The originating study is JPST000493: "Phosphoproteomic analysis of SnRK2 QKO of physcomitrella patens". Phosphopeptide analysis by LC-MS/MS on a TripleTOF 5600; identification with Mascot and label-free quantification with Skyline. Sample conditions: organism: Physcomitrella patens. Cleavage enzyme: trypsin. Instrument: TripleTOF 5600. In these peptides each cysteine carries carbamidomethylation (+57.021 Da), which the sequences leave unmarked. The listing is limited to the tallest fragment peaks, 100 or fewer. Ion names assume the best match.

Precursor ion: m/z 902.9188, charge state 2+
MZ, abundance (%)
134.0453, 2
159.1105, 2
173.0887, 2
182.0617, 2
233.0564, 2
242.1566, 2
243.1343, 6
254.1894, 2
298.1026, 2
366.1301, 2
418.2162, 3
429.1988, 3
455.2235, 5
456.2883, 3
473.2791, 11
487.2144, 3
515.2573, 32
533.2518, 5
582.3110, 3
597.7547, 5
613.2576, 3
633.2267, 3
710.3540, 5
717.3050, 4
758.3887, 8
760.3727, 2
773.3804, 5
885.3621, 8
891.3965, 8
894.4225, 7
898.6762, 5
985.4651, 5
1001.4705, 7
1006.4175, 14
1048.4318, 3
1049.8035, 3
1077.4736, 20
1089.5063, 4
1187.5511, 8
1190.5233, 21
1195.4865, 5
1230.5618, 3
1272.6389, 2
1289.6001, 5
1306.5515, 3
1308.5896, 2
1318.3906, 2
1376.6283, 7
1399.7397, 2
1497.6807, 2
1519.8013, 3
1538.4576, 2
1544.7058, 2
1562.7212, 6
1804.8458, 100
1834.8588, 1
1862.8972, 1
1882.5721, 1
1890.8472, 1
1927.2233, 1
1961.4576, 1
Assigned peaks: b2 at 243.1343, b4 at 429.1988, y5 at 515.2573, y6-NH3 at 613.2576, y8 at 891.3965, prec-NH3(2+) at 894.4225, y9 at 1006.4175, y10 at 1077.4736, y11 at 1190.5233, y12 at 1289.6001, y13 at 1376.6283, b15-H2O at 1497.6807, y15-H2O at 1544.7058, y15 at 1562.7212, prec at 1804.8458
Assignment: LEGESVLADFNDPAGDR 99%
Molecular formula: C76H117N21O30
Monoisotopic mass: 1803.8275 Da
Precursor error: -2.5 ppm
Cleavages seen: 8 of 16
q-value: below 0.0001
Measured neutral mass: 1803.823 Da